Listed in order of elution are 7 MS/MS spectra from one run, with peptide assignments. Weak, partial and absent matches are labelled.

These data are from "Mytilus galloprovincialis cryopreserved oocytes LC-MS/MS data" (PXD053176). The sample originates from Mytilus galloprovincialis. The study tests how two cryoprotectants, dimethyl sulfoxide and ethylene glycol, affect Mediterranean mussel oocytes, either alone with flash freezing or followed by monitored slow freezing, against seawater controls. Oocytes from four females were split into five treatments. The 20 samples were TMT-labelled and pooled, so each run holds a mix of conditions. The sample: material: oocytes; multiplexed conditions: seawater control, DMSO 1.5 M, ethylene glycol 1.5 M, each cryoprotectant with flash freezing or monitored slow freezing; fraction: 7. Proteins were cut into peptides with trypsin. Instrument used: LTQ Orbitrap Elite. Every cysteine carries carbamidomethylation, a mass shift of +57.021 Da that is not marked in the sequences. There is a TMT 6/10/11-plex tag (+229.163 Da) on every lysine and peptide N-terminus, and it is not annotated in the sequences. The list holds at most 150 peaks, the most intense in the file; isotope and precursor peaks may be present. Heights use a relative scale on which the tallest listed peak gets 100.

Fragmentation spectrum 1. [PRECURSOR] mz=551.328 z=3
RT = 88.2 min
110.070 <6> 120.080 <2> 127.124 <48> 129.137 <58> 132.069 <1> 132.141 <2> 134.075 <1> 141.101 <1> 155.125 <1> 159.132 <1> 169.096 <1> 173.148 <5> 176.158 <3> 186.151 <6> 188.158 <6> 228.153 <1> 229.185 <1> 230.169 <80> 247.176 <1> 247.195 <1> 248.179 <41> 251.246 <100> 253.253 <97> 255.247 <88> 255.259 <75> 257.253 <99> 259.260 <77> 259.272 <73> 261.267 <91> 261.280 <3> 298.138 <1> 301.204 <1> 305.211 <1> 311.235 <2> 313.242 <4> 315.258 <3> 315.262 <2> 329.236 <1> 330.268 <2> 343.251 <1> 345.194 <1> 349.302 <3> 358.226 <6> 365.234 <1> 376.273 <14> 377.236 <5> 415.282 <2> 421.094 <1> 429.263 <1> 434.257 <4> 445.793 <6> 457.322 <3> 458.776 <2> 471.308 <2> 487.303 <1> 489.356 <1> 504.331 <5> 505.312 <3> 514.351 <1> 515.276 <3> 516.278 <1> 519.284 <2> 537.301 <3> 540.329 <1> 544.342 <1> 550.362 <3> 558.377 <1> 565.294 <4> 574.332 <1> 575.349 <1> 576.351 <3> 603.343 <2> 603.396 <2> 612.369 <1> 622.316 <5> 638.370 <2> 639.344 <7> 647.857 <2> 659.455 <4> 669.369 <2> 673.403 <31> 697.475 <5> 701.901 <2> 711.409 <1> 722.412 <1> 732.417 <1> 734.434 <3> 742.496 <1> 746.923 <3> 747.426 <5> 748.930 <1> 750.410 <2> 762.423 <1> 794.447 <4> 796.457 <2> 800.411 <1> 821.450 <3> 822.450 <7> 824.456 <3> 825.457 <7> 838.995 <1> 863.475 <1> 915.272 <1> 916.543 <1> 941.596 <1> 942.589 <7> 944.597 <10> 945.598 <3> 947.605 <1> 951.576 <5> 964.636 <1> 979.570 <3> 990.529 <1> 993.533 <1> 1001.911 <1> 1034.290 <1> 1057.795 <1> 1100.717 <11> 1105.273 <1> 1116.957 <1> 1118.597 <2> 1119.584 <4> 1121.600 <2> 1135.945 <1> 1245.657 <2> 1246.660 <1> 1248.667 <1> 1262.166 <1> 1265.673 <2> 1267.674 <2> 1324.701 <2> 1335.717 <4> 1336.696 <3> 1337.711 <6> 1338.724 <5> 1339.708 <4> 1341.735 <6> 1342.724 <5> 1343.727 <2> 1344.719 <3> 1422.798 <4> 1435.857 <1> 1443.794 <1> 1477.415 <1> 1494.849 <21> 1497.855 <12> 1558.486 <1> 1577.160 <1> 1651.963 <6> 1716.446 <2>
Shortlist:
1) FGMGKPAEK [0.90]
Molecular formula: C67[13C]12H129N14[15N]3O18S | Monoisotopic mass: 1650.9736 Da | Protein: Rab GDP dissociation inhibitor (MGAL_10B006587, A0A8B6BG90)
Peak assignments: imm(F) (120.080) | reporter ion (127.124) | reporter ion (129.137) | intact tag (230.169) | y1+ (376.273) | b1+ (377.236) | b2+ (434.257) | y2-H2O+ (487.303) | y2+ (505.312) | a3+ (537.301) | y6++ (544.342) | b3+ (565.294) | b7++ (574.332) | y3+ (576.351) | b4+ (622.316) | y8++ (638.370) | y4+ (673.403) | a5+ (951.576) | b5+ (979.570) | precursor+ (1651.963)

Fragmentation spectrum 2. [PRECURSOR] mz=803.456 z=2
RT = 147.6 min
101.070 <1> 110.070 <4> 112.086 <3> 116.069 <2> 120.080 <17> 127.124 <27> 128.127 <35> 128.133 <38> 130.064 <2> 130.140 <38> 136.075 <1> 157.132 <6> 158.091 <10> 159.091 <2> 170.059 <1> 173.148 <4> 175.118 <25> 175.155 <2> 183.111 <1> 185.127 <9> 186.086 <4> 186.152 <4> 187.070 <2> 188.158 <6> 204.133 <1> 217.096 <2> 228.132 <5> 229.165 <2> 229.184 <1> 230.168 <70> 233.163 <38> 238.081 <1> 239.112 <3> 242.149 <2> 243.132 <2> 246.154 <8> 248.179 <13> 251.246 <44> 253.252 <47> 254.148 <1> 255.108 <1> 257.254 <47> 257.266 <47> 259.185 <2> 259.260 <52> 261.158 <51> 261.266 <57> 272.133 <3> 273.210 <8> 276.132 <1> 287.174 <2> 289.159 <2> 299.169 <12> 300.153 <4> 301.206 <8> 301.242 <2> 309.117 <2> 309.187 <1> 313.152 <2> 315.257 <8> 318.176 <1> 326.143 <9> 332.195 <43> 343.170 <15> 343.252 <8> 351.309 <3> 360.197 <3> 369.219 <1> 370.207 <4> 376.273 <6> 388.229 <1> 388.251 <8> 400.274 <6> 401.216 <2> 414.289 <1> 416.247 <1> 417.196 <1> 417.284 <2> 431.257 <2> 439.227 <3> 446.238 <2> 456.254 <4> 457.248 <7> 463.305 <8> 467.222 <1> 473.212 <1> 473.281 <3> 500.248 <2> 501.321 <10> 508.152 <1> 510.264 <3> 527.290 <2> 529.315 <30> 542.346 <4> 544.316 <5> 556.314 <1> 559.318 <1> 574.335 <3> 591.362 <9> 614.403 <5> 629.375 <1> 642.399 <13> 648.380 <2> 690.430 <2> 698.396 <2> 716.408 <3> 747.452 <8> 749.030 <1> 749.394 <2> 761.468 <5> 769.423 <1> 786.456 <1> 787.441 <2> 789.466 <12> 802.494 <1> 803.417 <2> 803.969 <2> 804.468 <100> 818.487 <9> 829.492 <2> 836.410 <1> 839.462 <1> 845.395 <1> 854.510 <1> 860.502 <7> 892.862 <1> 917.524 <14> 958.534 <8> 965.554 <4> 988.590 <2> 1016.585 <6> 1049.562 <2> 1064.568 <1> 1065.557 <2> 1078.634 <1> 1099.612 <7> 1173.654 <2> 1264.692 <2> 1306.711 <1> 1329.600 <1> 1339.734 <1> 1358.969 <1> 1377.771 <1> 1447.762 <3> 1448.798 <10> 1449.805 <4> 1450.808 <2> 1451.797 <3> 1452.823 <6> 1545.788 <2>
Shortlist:
1) ALQSSLEIFVNR [0.90]
Molecular formula: C69[13C]4H121N18[15N]O21 | Monoisotopic mass: 1604.9089 Da | Protein: Hepatocyte growth factor-regulated tyrosine kinase substrate (MGAL_10B052644, A0A8B6F6I4)
Peak assignments: imm(Q) (101.070) | imm(R-NH3) (112.086) | imm(F) (120.080) | reporter ion (127.124) | reporter ion (128.127) | reporter ion (128.133) | reporter ion (130.140) | y1-NH3+ (158.091) | y1+ (175.118) | intact tag (230.168) | y2-NH3+ (272.133) | a1+ (273.210) | y2+ (289.159) | b1+ (301.206) | y3+ (388.229) | b2+ (414.289) | b3+ (542.346) | b4+ (629.375) | y5+ (648.380) | b5-H2O+ (698.396) | b5+ (716.408) | b6+ (829.492) | b7+ (958.534) | y9+ (1064.568)

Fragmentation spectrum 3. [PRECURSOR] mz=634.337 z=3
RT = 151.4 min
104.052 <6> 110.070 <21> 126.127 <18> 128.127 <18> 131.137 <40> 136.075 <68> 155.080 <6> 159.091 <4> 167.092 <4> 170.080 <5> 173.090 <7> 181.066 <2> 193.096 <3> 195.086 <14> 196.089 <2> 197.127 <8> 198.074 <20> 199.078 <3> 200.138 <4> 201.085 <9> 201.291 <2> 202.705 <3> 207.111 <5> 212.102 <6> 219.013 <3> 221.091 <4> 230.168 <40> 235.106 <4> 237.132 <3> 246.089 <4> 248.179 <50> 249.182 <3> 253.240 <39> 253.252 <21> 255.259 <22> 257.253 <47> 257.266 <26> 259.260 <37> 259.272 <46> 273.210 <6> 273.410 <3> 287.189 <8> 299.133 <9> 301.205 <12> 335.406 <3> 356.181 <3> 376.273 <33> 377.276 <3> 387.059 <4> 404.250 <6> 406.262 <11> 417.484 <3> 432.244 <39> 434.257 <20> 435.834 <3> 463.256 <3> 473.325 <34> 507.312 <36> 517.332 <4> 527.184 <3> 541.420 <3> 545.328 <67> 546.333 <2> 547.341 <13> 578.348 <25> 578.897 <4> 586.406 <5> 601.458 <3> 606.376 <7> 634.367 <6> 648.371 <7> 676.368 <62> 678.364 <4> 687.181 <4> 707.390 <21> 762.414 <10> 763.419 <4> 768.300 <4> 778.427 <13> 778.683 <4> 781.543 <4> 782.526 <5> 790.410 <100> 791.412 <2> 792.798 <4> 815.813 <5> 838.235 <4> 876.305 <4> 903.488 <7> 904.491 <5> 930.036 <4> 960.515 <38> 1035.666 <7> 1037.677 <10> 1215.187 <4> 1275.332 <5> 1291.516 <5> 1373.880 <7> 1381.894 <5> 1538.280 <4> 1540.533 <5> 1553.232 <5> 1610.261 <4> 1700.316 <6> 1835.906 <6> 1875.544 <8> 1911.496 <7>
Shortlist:
1) AMLMNIGYAEAMK [0.99]
Molecular formula: C78[13C]8H143N17[15N]2O22S3 | Monoisotopic mass: 1900.0026 Da
Peak assignments: imm(M) (104.052) | reporter ion (126.127) | reporter ion (128.127) | reporter ion (131.137) | imm(Y) (136.075) | internal AE-CO (173.090) | internal GY-CO (193.096) | internal AE (201.085) | internal YA-CO (207.111) | internal GY (221.091) | intact tag (230.168) | internal YA (235.106) | internal MN (246.089) | a1+ (273.210) | b1+ (301.205) | y1+ (376.273) | y1+ 13C (377.276) | a2+ (404.250) | b2+ (432.244) | y2+ (507.312) | a3+ (517.332) | b3+ (545.328) | b3+ 13C (546.333) | y3+ (578.348) | a4+ (648.371) | b4+ (676.368) | y4+ (707.390) | a5+ (762.414) | a5+ 13C (763.419) | y5+ (778.427) | b5+ (790.410) | b5+ 13C (791.412) | b6+ (903.488) | b6+ 13C (904.491) | b7+ (960.515)

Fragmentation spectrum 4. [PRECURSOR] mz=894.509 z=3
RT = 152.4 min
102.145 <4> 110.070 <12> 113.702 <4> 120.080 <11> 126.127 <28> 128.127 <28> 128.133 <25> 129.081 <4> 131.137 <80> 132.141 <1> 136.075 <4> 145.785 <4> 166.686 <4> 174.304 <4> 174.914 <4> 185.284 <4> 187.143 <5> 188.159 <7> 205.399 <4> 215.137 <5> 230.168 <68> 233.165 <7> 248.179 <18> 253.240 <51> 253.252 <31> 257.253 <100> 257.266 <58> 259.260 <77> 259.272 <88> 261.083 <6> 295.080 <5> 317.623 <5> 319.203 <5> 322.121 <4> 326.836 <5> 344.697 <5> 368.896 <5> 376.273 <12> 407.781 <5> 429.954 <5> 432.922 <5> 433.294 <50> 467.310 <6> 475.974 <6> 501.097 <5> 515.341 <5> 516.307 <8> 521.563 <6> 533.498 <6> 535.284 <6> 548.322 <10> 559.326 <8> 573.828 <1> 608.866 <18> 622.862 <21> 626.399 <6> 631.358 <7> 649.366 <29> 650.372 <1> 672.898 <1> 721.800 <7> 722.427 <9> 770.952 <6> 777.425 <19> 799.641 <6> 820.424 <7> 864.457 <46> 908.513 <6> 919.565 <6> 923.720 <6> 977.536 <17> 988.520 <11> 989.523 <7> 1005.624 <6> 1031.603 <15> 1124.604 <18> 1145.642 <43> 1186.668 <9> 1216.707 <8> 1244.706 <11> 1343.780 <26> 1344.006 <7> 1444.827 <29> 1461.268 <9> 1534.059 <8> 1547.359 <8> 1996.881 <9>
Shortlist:
1) SIEKDNVVTIFISQTDGK [0.99]
Molecular formula: C111[13C]12H204N25[15N]3O37 | Monoisotopic mass: 2680.5256 Da | Protein: RING-type domain-containing protein (MGAL_10B057569, A0A8B6HGH6)
Peak assignments: imm(F) (120.080) | reporter ion (126.127) | reporter ion (128.127) | reporter ion (128.133) | reporter ion (131.137) | reporter ion 13C (132.141) | intact tag (230.168) | y1+ (376.273) | y2+ (433.294) | b5++ (516.307) | y3+ (548.322) | b3+ (559.326) | b7++ (622.862) | y4-H2O+ (631.358) | y4+ (649.366) | y4+ 13C (650.372) | b10-NH3++ (770.952) | y5+ (777.425) | y6+ (864.457) | y7+ (977.536) | b5+ (1031.603) | y8+ (1124.604) | b6+ (1145.642) | b7+ (1244.706) | b8+ (1343.780) | b9+ (1444.827)

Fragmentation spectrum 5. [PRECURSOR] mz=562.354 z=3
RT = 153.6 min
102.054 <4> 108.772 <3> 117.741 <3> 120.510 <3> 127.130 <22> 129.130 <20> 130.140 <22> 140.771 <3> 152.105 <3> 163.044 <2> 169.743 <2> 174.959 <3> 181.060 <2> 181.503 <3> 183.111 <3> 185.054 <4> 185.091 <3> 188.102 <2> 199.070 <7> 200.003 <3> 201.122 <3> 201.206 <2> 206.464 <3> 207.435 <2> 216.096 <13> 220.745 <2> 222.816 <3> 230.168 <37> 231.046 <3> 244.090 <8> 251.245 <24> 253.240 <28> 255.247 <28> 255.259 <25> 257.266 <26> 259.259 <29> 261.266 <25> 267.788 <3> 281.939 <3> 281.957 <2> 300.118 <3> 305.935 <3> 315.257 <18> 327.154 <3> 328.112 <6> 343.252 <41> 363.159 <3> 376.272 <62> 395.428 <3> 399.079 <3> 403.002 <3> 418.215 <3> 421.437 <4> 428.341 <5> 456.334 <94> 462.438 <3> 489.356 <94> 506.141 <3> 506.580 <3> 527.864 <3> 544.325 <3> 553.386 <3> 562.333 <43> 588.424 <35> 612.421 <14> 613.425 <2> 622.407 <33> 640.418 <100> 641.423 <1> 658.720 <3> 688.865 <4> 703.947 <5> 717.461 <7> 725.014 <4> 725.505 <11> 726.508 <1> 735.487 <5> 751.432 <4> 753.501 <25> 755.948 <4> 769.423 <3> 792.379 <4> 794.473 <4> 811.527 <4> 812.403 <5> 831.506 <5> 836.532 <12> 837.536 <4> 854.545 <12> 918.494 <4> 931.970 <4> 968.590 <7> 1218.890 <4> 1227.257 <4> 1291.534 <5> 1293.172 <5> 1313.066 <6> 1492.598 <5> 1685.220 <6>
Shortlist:
1) ILPSITNEVLK [0.99]
Molecular formula: C72[13C]8H139N15[15N]2O21 | Monoisotopic mass: 1684.0541 Da | Protein: Prohibitin (MGAL_10B041228, A0A8B6G5S6)
Peak assignments: imm(E) (102.054) | reporter ion (127.130) | reporter ion (129.130) | reporter ion (130.140) | internal SI-H2O (183.111) | internal PS (185.091) | internal TN-CO (188.102) | internal SI (201.122) | internal TN (216.096) | intact tag (230.168) | internal NE (244.090) | a1+ (315.257) | b1+ (343.252) | y1+ (376.272) | a2+ (428.341) | b2+ (456.334) | y2+ (489.356) | b3+ (553.386) | y3+ (588.424) | a4+ (612.421) | a4+ 13C (613.425) | b4-H2O+ (622.407) | b4+ (640.418) | b4+ 13C (641.423) | y4+ (717.461) | a5+ (725.505) | a5+ 13C (726.508) | b5-H2O+ (735.487) | b5+ (753.501) | y5+ (831.506) | b6-H2O+ (836.532) | b6-H2O+ 13C (837.536) | b6+ (854.545) | b7+ (968.590)

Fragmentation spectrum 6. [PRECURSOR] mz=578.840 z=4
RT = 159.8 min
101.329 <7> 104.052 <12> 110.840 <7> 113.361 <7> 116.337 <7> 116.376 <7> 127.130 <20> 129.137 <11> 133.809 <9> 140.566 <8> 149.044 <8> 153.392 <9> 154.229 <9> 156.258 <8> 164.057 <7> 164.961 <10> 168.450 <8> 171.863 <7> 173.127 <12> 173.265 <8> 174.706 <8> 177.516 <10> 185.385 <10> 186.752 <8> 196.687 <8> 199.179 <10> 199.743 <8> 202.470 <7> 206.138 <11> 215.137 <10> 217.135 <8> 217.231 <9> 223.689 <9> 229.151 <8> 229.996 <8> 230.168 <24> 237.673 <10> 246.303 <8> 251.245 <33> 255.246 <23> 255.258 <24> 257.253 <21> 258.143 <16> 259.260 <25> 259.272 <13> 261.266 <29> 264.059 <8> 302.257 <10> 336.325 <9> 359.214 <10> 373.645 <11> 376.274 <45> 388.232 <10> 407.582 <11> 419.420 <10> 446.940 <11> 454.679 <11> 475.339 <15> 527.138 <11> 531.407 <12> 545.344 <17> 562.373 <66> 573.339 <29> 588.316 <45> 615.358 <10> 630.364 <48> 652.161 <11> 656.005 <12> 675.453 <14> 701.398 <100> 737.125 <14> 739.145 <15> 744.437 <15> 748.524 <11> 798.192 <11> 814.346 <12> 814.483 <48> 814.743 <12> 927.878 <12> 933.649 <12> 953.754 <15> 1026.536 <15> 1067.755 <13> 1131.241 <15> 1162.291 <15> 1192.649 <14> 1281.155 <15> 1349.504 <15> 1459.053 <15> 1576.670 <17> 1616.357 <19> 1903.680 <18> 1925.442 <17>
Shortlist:
1) ETLGPNNAQTVGLLLSVK [0.90]
Molecular formula: C97[13C]8H180N24[15N]2O31 | Monoisotopic mass: 2311.3517 Da | Protein: Obscurin-RhoGEF (MGAL_10B050380, A0A8B6D3Z8)
Peak assignments: reporter ion (127.130) | reporter ion (129.137) | intact tag (230.168) | b1+ (359.214) | y1+ (376.274) | y2+ (475.339) | a3+ (545.344) | y3+ (562.373) | b3+ (573.339) | b4+ (630.364) | y4+ (675.453) | b8+ (1026.536)

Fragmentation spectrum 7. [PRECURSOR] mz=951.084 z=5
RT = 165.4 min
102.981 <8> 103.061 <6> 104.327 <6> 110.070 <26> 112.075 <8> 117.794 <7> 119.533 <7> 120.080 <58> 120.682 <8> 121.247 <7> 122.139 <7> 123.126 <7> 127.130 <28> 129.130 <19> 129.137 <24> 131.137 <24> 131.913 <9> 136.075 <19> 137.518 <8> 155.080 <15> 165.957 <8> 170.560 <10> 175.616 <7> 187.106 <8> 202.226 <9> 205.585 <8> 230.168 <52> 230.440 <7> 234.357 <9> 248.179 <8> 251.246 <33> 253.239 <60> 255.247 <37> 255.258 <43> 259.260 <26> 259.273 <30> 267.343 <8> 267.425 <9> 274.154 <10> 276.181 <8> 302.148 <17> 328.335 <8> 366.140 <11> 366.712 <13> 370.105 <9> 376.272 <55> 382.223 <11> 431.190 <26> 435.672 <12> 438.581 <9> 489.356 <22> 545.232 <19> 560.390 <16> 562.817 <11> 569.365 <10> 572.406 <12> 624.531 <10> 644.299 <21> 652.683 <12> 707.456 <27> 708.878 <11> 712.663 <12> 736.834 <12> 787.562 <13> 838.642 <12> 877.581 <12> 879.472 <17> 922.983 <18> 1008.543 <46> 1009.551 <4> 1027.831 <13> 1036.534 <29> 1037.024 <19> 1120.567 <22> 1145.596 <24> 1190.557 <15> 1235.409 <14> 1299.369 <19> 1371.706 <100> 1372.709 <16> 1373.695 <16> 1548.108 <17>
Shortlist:
1) SFTDSKPHGPSSVGLDVSFPGFENVYGIPEHADDFALK [0.60]
2) something else [0.40]
Peak assignments: imm(H) (110.070) | imm(F) (120.080) | reporter ion (127.130) | reporter ion (129.130) | reporter ion (129.137) | reporter ion (131.137) | imm(Y) (136.075) | intact tag (230.168) | internal FPG (302.148) | y1+ (376.272) | internal PGFE (431.190) | y2+ (489.356) | internal PGFEN (545.232) | y3+ (560.390) | b6++ (562.817) | internal PGFENV (644.299) | b15+++ (652.683) | y4+ (707.456) | y7+ (1008.543) | y7+ 13C (1009.551) | b18-NH3++ (1120.567) | y8+ (1145.596) | y10+ (1371.706) | y10+ 13C (1372.709)